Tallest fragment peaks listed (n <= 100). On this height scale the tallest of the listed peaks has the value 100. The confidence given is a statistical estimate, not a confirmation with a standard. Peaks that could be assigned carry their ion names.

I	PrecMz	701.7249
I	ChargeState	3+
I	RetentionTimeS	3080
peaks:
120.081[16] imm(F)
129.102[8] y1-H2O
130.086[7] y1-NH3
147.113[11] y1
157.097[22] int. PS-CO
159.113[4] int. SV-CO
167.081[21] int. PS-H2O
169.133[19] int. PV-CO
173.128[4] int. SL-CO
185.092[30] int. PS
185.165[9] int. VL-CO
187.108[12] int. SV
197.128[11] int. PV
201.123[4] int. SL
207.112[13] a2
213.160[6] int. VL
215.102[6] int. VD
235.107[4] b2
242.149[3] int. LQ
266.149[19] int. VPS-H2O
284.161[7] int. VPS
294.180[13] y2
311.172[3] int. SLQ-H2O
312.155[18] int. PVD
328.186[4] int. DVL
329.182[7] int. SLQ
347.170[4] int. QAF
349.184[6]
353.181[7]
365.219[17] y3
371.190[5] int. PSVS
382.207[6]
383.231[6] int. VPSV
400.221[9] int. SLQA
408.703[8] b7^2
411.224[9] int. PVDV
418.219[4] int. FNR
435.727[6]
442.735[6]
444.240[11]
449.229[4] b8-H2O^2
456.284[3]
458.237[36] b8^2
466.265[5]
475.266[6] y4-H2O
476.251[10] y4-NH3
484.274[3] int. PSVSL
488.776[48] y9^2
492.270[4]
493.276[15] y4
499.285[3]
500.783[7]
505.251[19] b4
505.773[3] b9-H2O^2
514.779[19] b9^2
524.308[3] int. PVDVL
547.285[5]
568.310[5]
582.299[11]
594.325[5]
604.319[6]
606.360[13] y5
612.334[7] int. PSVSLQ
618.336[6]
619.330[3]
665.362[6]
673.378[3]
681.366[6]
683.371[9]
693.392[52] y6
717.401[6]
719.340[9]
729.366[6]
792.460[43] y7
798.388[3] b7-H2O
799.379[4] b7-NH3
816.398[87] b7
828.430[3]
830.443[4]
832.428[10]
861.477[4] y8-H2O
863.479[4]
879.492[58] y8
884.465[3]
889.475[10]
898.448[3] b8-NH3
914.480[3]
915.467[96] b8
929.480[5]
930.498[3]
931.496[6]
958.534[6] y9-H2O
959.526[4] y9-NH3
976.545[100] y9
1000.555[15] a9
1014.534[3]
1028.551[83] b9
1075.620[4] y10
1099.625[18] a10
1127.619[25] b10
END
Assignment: SFNRPVDVLVPSVSLQAFK, probability 0.99
Molecular formula: C97H155N25O27
Calculated mass: 2102.1524 Da
Error: +0.2 ppm
Intensity explained: 85%
Bond coverage: 14 of 18
Taxon: Homo sapiens
Stretches of unproven order: S1-F2, N3-R4, P5-D7

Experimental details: Taxonomy: Homo sapiens. Fragmentation | HCD.